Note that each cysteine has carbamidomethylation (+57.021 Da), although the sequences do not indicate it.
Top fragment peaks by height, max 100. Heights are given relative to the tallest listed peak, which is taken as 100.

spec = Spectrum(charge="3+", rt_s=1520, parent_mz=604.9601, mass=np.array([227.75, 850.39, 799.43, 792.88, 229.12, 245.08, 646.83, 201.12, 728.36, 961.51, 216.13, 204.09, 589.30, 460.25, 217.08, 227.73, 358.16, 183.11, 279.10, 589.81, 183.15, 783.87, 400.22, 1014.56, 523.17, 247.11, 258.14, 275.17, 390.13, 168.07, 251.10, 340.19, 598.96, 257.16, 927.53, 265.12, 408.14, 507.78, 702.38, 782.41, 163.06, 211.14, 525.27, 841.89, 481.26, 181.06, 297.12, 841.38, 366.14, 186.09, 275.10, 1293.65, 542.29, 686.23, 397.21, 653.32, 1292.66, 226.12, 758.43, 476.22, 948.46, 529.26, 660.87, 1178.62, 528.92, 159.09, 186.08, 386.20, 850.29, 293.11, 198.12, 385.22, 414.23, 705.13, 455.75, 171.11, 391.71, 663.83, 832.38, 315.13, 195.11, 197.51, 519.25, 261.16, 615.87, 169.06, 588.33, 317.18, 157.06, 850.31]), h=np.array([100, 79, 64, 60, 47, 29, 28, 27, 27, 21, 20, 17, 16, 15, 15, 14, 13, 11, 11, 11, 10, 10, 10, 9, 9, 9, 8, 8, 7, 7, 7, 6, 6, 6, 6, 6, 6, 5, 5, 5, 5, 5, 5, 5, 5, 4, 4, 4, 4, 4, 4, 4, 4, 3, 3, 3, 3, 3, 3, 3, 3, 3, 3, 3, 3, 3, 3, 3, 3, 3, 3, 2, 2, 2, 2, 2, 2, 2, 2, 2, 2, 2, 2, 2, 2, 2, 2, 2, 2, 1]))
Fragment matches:
y2 275.17
y4 460.25
y6 702.38
y7 799.43
y7++ 400.22
y8 927.53
y9 1014.56
y9++ 507.78
y11 1292.66
y11++ 646.83
y12++ 728.36
y13++ 792.88
y13+++ 528.92
y14++ 850.39
b2 229.12
b3 358.16
y2-H2O 257.16
y2-NH3 258.14
y3-H2O 385.22
y3-NH3 386.20
y7-NH3 782.41
y7-NH3++ 391.71
y8-NH3++ 455.75
y13-H2O++ 783.87
y14-H2O++ 841.38
y14-NH3++ 841.89
a2 201.12
parent-H2O+++ 598.96
int. PI-CO 183.15
int. GQ 186.09
int. SK-H2O 198.12
int. PI 211.14
int. SK 216.13
int. DE-CO 217.08
int. DE 245.08
int. YS 251.10
int. EY-CO 265.12
int. EY-H2O 275.10
int. YD 279.10
int. EY 293.11
int. EGQ-H2O 297.12
int. EGQ 315.13
int. PIE 340.19
int. DEY-H2O 390.13
int. PIEG 397.21
int. DEY 408.14
int. DEYD 523.17
int. PIEGQ 525.27
int. PIEGQQ 653.32
y13+++ isotope 529.26
y11 isotope 1293.65
Matches:
1. IDEYDYSKPIEGQQK (near certain)
Mods: none; Calculated monoisotopic mass: 1811.8578 Da; Bond coverage: 10 of 14; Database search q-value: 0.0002; Residues the ladder does not order: D5-Y6, I10-E11, G12-Q13, Q14-K15

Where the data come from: For digestion, trypsin was used. Fragmentation by HCD.